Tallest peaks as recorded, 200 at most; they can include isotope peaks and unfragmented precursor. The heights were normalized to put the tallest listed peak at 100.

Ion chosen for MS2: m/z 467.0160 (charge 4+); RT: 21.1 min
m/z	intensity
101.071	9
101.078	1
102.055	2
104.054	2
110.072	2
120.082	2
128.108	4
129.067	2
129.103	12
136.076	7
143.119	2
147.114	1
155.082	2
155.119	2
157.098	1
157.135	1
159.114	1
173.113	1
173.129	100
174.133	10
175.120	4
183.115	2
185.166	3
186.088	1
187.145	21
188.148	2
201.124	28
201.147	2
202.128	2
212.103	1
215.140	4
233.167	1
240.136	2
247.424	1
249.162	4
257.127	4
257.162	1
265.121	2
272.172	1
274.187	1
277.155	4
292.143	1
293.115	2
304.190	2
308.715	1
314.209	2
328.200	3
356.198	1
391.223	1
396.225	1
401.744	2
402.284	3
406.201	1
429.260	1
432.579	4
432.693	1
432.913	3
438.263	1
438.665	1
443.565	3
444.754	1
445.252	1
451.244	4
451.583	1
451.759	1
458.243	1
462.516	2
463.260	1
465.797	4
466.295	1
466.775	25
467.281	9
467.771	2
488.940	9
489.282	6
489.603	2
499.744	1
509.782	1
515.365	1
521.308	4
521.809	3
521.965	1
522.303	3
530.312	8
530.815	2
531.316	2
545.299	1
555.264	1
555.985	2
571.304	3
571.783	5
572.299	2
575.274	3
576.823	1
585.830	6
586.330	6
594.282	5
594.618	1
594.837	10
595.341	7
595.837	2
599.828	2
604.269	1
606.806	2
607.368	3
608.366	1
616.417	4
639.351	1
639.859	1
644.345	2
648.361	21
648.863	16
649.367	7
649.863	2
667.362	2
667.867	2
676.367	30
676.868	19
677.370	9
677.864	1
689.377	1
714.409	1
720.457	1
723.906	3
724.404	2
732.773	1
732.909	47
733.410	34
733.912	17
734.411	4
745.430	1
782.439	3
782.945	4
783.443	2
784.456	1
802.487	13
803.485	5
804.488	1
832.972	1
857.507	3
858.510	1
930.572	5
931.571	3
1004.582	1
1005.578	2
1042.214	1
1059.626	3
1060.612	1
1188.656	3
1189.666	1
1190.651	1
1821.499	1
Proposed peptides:
1. TVTVLYEEKGETLKVR [0.99]
Molecular formula: C83H141N21O27 | Precursor mass error: +2.3 ppm | Stretches of unproven order: T1-V2
Matched peaks:
102.06  Imm-E
136.08  Imm-Y
173.13  a2
174.13  a2 13C
175.12  y1
183.12  b2-H2O
187.15  int. TL-CO
188.15  int. TL-CO 13C
201.12  b2
202.13  b2 13C
215.14  int. TL
249.16  y6^3+
257.16  y2-NH3
265.12  int. YE-CO
274.19  y2
277.16  int. LY
293.12  int. YE
308.72  y5^2+
314.21  int. TVL
401.74  y7^2+
402.28  y3
406.20  int. LYE
451.24  y11^3+
451.58  y11^3+ 13C
462.52  precursor-H2O^4+
488.94  y12^3+
515.37  y4
521.31  y9-H2O^2+
521.81  y9-H2O^2+ 13C
521.97  y13^3+
530.31  y9^2+
530.82  y9^2+ 13C
531.32  y9^2+ 13C2
585.83  y10-H2O^2+
586.33  y10-H2O^2+ 13C
594.84  y10^2+
595.34  y10^2+ 13C
616.42  y5
667.36  y11-H2O^2+
667.87  y11-H2O^2+ 13C
676.37  y11^2+
676.87  y11^2+ 13C
677.37  y11^2+ 13C2
723.91  y12-H2O^2+
724.40  y12-H2O^2+ 13C
732.91  y12^2+
733.41  y12^2+ 13C
733.91  y12^2+ 13C2
734.41  y12^2+ 13C3
782.44  y13^2+
782.95  y13^2+ 13C
783.44  y13^2+ 13C2
784.46  y7-H2O
802.49  y7
803.49  y7 13C
804.49  y7 13C2
832.97  y14^2+
930.57  y8
931.57  y8 13C
1059.63  y9
1188.66  y10
1189.67  y10 13C

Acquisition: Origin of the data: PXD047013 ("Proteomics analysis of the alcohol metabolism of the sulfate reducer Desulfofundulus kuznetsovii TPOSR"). Sampled organism(s): Desulfofundulus sp. TPOSR. Experimental condition: strain: TPOSR (DSM 110707); genome: GCF_011393055.1; material: cells; treatment: lactate (20 mM) as electron donor; time: mid-exponential phase. Proteins were proteolysed with trypsin. These are HCD spectra acquired on Orbitrap Exploris 480.